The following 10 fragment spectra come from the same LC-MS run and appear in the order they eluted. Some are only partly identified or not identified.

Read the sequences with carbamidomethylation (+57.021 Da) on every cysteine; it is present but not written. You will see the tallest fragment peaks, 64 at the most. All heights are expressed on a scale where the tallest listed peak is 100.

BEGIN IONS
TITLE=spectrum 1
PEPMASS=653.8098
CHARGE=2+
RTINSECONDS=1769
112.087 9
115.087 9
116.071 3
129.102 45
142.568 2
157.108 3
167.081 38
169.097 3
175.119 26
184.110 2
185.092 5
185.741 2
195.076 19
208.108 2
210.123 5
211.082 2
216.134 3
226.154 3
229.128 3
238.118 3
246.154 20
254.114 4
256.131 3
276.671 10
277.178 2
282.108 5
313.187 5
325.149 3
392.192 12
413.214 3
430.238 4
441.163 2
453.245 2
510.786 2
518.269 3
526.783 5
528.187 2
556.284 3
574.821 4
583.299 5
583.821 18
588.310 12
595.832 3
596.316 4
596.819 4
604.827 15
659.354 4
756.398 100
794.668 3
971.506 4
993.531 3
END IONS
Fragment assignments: imm R-NH3 112.09; y1-H2O+ 157.11; y1+ 175.12; b3-H2O+ 238.12; b3+ 256.13; b4-H3PO4+ 325.15; y4-NH3+ 413.21; y4+ 430.24; b5-H3PO4+ 453.25; y6+ 588.31; parent-H3PO4++ 604.83; y7+ 659.35; y8+ 756.40
Putative peptide: ASPS(+79.97)KPASAPASR
Reliability: 75%
Lower-ranked matches: AS(+79.97)PSKPASAPASR (20%)

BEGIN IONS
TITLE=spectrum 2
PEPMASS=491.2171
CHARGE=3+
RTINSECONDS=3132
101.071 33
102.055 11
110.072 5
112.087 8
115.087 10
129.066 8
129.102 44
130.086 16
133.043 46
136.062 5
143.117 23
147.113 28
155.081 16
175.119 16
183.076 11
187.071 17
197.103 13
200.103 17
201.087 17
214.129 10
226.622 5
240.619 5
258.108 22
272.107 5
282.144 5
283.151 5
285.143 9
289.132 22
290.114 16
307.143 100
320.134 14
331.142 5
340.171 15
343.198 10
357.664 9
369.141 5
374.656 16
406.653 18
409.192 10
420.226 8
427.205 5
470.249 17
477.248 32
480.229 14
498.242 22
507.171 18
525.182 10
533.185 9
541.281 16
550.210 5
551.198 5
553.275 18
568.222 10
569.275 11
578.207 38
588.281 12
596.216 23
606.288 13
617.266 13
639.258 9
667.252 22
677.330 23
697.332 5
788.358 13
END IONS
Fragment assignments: imm Q 101.07; imm E 102.06; imm R-NH3 112.09; y1-H2O+ 129.10; y1-NH3+ 130.09; imm C(cam) 133.04; y1+ 147.11; internal-AE-H2O 183.08; internal-EG 187.07; b2-NH3+ 197.10; internal-AQ 200.10; internal-AE 201.09; b2+ 214.13; internal-AEG 258.11; b3-H3PO4+ 283.15; b7-H3PO4++ 285.14; y2-H2O+ 289.13; y2-NH3+ 290.11; y2+ 307.14; internal-GLC 331.14; b4-H3PO4+ 340.17; y3+ 420.23; b5-H3PO4+ 427.21; y4+ 477.25; b6-H3PO4+ 498.24; b5-H2O+ 507.17; b5+ 525.18; a6+ 568.22; b7-H3PO4+ 569.28; b6-H2O+ 578.21; y5-H2O+ 588.28; b6+ 596.22; y5+ 606.29; a7+ 639.26; b7+ 667.25; y6+ 677.33; b8-H3PO4+ 697.33; y7-NH3+ 788.36
Putative peptide: GRS(+79.97)GSAAQAEGLCK
Reliability: 99%

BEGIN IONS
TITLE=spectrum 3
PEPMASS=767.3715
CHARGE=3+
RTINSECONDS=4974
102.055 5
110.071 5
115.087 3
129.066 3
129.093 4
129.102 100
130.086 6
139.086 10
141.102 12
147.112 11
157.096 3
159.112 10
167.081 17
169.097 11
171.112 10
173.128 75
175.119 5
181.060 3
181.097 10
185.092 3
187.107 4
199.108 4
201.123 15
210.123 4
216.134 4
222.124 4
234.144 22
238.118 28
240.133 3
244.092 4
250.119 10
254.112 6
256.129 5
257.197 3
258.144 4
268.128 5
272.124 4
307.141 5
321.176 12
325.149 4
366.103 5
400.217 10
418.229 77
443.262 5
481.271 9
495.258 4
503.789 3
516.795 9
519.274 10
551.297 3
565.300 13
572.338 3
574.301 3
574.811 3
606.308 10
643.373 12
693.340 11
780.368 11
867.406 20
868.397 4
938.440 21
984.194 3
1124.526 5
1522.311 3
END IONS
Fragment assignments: y1-H2O+ 129.10; y1-NH3+ 130.09; internal-AP-CO 141.10; y1+ 147.11; internal-PS-CO 157.10; internal-SV-CO 159.11; internal-PS-H2O 167.08; internal-AP 169.10; internal-VA 171.11; a2+ 173.13; internal-PT-H2O 181.10; internal-PS 185.09; internal-SV 187.11; internal-PT 199.11; b2+ 201.12; y2-H2O+ 216.13; y2+ 234.14; internal-PAS-H2O 238.12; internal-ASV-H2O 240.13; internal-PSS-H2O 254.11; internal-PAS 256.13; internal-KK 257.20; internal-ASV 258.14; internal-PSS 272.12; y3+ 321.18; internal-PTS(+79.97) 366.10; y4-H2O+ 400.22; y4+ 418.23; internal-KKDA 443.26; y5+ 519.27; b5+ 572.34; y6+ 606.31; b6+ 643.37; y7+ 693.34; y8+ 780.37; y9+ 867.41; y10+ 938.44
Putative peptide: SLKKDAPTS(+79.97)PASVASSSSTPSSK
Reliability: 75%
Lower-ranked matches: SLKKDAPT(+79.97)SPASVASSSSTPSSK (15%); SLKKDAPTSPAS(+79.97)VASSSSTPSSK (10%)

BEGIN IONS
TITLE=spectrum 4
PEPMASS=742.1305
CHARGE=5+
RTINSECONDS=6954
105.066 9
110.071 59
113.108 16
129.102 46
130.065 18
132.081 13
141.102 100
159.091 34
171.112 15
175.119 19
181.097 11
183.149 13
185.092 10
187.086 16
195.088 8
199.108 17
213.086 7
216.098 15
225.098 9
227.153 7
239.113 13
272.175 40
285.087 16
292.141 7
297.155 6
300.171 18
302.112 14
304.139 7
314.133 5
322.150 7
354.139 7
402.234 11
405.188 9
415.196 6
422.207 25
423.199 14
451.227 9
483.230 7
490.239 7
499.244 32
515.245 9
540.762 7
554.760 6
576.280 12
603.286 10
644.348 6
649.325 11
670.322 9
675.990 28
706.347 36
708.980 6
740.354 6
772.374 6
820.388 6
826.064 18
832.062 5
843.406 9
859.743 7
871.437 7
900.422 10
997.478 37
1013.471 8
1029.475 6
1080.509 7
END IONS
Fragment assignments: imm H 110.07; imm W 159.09; y1+ 175.12; a2+ 272.18; internal-PGH 292.14; internal-PAGA 297.16; b2+ 300.17; internal-PSH-H2O 304.14; internal-DPT 314.13; internal-PSH 322.15; b3+ 415.20; y9++ 422.21; internal-TPSH 423.20; internal-PGRGD 483.23; y11-H2O++ 490.24; y11++ 499.24; y12-H3PO4++ 540.76; y13-H3PO4++ 576.28; y7+ 649.33; y8+ 706.35; y17-H3PO4++ 772.37; b17-H3PO4++ 820.39; y9+ 843.41; y10+ 900.42; y11+ 997.48; y12-H3PO4+ 1080.51
Putative peptide: IWDPTPSHT(+79.97)PAGAATPGRGDTPGHAT(+79.97)PGHGGATSSAR
Reliability: 30%
Lower-ranked matches: IWDPT(+79.97)PSHTPAGAATPGRGDTPGHAT(+79.97)PGHGGATSSAR (25%); IWDPTPSHTPAGAAT(+79.97)PGRGDTPGHAT(+79.97)PGHGGATSSAR (20%); IWDPTPS(+79.97)HTPAGAATPGRGDTPGHAT(+79.97)PGHGGATSSAR (10%)

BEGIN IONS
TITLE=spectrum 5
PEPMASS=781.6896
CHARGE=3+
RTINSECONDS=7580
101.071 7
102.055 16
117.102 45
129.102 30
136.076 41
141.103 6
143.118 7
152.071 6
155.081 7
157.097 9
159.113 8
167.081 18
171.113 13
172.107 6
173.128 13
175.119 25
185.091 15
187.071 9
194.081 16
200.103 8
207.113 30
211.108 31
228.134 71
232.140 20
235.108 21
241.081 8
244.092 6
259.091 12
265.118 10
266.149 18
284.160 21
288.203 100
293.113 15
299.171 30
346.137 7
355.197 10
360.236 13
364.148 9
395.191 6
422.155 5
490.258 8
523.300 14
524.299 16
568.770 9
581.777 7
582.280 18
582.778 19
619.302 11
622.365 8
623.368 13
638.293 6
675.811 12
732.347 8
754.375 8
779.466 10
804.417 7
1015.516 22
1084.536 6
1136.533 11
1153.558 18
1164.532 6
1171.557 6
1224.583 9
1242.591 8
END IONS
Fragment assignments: imm Q 101.07; imm E 102.06; imm Y 136.08; y1+ 175.12; b2-NH3+ 211.11; b2+ 228.13; internal-PSV-H2O 266.15; internal-PSV 284.16; y2+ 288.20; b3+ 299.17; internal-AYE-H2O 346.14; internal-PSVA 355.20; internal-AYE 364.15; internal-YEE 422.16; y4+ 490.26; y5+ 619.30; y7+ 804.42; y9+ 1015.52; y10-H3PO4+ 1084.54; y11-H3PO4+ 1171.56
Putative peptide: VQAYEEPSVASS(+79.97)PNGKESDLR
Reliability: 95%

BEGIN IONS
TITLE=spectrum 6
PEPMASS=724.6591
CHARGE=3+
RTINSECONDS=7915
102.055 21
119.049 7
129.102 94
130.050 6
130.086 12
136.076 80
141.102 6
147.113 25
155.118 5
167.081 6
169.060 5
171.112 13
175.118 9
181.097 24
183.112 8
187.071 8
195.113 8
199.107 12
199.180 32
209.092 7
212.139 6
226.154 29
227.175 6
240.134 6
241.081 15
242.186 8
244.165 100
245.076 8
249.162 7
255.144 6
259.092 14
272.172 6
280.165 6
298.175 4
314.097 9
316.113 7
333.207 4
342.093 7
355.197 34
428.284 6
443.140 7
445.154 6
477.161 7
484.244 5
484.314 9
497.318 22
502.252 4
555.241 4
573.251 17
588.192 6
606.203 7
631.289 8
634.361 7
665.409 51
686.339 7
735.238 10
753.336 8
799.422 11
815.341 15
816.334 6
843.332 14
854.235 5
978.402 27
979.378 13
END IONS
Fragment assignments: imm E 102.06; y1-H2O+ 129.10; y1-NH3+ 130.09; imm Y 136.08; y1+ 147.11; a2+ 199.18; y2-H2O+ 226.15; b2+ 227.18; y2+ 244.17; internal-PTV-H2O 280.17; internal-PTV 298.18; internal-EGE 316.11; y3-H2O+ 355.20; internal-EGEE 445.15; y4-H2O+ 484.24; b4+ 484.31; y4+ 502.25; y5+ 631.29; b7+ 799.42; y7-H3PO4+ 815.34; y13++ 816.33; y8-H3PO4+ 978.40
Putative peptide: LLKEGEEPTVYS(+79.97)DEEEPK
Reliability: 95%

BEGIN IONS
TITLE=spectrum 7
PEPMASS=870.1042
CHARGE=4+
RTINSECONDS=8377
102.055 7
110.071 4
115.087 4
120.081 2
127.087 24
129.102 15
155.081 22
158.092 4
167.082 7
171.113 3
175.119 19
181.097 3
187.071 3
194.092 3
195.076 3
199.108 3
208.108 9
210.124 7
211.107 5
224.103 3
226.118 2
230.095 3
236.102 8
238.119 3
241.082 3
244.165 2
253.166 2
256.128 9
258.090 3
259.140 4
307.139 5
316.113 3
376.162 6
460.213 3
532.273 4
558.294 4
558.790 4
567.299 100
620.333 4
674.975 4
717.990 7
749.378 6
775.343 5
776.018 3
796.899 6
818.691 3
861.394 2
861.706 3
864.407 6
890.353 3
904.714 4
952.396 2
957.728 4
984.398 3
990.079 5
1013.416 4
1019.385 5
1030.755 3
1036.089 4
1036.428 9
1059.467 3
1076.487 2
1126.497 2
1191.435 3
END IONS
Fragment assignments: imm E 102.06; a2+ 127.09; b2+ 155.08; y1-NH3+ 158.09; internal-PT-CO 171.11; y1+ 175.12; internal-PT-H2O 181.10; internal-EG 187.07; internal-PT 199.11; internal-PC-CO 230.10; b3-H2O+ 238.12; b3+ 256.13; internal-PC 258.09; y2-NH3+ 259.14; internal-EEG 316.11; internal-DRTS 460.21; y5-NH3+ 532.27; y10-H2O++ 558.29; y10-NH3++ 558.79; y10++ 567.30; y6+ 620.33; y18+++ 674.98; y19+++ 717.99; y7+ 749.38; y21+++ 775.34; y14++ 796.90; y8+ 864.41; y25+++ 957.73; y26+++ 990.08; y19++ 1076.49
Putative peptide: GPTSS(+79.97)PCEEEGDEGEEDRTSDLRDEASSVTR
Reliability: 70%
Lower-ranked matches: GPTS(+79.97)SPCEEEGDEGEEDRTSDLRDEASSVTR (20%)

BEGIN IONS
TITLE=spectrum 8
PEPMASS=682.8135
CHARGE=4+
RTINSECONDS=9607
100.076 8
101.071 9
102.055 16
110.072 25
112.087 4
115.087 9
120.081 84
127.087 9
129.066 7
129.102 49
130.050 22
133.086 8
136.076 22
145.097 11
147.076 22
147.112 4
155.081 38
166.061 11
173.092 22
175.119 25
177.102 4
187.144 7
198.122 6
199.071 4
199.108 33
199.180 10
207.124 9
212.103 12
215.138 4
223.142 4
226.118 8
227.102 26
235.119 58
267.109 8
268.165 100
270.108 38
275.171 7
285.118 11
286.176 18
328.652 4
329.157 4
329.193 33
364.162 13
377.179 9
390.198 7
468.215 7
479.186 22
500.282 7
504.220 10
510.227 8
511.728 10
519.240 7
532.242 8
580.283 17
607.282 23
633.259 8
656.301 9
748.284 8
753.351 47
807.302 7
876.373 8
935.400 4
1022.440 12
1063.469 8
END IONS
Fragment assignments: imm Q 101.07; imm E 102.06; imm H 110.07; imm R-NH3 112.09; imm F 120.08; y1-H2O+ 129.07; y1-NH3+ 130.05; a2+ 145.10; y1+ 147.08; b2-H2O+ 155.08; b2+ 173.09; internal-TL-CO 187.14; internal-PE-CO 199.11; internal-PH-CO 207.12; internal-TL 215.14; internal-PE 227.10; internal-PH 235.12; internal-HE 267.11; b3-H2O+ 268.17; internal-PGD 270.11; y2+ 275.17; b3+ 286.18; y5++ 328.65; internal-PHE 364.16; y6++ 377.18; y3+ 390.20; internal-DPHE 479.19; internal-PGDPH 504.22; internal-HEDK 510.23; y9++ 511.73; y4+ 519.24; internal-PHEDK 607.28; internal-PGDPHE 633.26; y5+ 656.30; y6+ 753.35
Putative peptide: ATLLPEAGRS(+79.97)PEEAGFPGDPHEDKQ
Reliability: 90%

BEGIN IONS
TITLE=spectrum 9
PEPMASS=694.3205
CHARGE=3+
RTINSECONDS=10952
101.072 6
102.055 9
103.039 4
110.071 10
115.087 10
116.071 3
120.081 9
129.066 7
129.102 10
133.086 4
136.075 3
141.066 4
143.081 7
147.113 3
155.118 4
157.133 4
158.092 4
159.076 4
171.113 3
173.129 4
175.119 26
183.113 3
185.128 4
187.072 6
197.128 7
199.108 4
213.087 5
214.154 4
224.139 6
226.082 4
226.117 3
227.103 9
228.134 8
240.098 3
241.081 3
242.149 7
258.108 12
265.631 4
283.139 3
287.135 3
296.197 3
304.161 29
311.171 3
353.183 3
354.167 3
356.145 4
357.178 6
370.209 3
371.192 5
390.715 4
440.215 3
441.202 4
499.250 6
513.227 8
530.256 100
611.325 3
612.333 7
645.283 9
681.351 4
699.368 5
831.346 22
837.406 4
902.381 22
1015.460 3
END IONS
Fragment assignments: imm Q 101.07; imm E 102.06; a2+ 115.09; internal-AG 129.07; b2+ 143.08; internal-LA-CO 157.13; y1-NH3+ 158.09; internal-GE-CO 159.08; internal-AV 171.11; y1+ 175.12; internal-LA 185.13; internal-GE 187.07; internal-PE-CO 199.11; internal-DP 213.09; a3+ 214.15; b3-H2O+ 224.14; internal-PE 227.10; internal-VQ 228.13; internal-QE-H2O 240.10; b3+ 242.15; internal-QE 258.11; y4++ 265.63; y2-NH3+ 287.14; y2+ 304.16; b4-NH3+ 353.18; internal-PEE 356.15; internal-VQE 357.18; b4+ 370.21; internal-QEL 371.19; b5+ 499.25; y4-NH3+ 513.23; y4+ 530.26; b6+ 612.33; y5+ 645.28; b7-H2O+ 681.35; b7+ 699.37; y7+ 831.35; y8+ 902.38; y9+ 1015.46
Putative peptide: AAVQELSSS(+79.97)ILAGEDPEER
Reliability: 65%
Lower-ranked matches: AAVQELSS(+79.97)SILAGEDPEER (25%); AAVQELS(+79.97)SSILAGEDPEER (5%)

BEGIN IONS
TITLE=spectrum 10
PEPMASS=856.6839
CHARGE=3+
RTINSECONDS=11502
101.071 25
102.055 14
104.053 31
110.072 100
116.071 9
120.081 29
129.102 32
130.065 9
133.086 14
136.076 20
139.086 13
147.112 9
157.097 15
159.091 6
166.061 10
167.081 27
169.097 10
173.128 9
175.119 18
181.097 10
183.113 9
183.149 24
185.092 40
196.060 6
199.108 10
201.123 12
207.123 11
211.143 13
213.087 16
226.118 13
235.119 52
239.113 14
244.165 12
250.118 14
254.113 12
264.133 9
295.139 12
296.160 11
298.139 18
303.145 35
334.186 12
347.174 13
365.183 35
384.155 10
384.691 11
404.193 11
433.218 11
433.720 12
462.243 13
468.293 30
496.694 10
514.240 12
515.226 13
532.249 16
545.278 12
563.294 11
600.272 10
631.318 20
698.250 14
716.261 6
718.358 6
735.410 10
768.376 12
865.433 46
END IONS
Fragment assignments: imm Q 101.07; imm M 104.05; imm H 110.07; imm F 120.08; a2+ 173.13; b2-H2O+ 183.11; b2+ 201.12; internal-PPT 296.16; b3-H2O+ 298.14; y2+ 303.15; internal-PHV 334.19; y6++ 384.69; y3+ 404.19; y7++ 433.22; y7++ isotope 433.72; internal-PHVQ 462.24; y4-H2O+ 514.24; y4-NH3+ 515.23; y4+ 532.25; internal-PHVQT 563.29; y5+ 631.32; y6+ 768.38; y7+ 865.43
Putative peptide: LSDPPTS(+79.97)PSS(+79.97)PSQMMPHVQTHF
Reliability: 35%
Lower-ranked matches: LSDPPTSPS(+79.97)S(+79.97)PSQMMPHVQTHF (10%); LSDPPTS(+79.97)PS(+79.97)SPSQMMPHVQTHF (10%); LSDPPTSPSS(+79.97)PS(+79.97)QMMPHVQTHF (10%)

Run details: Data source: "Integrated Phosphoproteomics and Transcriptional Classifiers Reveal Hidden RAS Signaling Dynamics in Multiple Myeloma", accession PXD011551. Sample source (organism): Homo sapiens. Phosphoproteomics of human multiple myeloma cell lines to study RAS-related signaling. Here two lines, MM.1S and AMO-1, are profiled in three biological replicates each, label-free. Cells lysed in guanidine HCl, trypsin digested, desalted on C18, phosphopeptides enriched by Fe3+-IMAC; nanoLC 3.5 h gradient on C18, Q Exactive Plus, data-dependent HCD, label-free. The sample: health: multiple myeloma; strain: MM.1S; extract: phosphopeptide enrichment (Fe3+-IMAC). Enzymatic digestion was performed using trypsin. How were the spectra acquired? On Q Exactive Plus, using HCD.